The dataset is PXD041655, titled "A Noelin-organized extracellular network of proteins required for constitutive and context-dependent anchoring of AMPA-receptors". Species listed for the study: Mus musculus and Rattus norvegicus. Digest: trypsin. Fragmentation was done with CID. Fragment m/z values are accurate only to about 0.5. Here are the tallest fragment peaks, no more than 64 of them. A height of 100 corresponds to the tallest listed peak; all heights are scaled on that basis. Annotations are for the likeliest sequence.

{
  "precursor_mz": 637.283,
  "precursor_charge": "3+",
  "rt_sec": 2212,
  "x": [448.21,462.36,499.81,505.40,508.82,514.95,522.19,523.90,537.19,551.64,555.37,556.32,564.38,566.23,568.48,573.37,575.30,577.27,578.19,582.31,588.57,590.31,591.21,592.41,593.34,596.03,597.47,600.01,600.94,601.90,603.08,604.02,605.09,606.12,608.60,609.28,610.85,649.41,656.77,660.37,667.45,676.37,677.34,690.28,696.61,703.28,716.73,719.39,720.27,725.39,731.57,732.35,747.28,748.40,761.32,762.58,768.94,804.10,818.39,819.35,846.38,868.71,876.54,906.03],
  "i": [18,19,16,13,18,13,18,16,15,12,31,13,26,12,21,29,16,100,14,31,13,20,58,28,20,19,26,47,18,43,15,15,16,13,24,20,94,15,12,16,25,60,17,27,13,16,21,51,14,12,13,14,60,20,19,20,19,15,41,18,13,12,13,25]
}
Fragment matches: none made
Best hit: not identified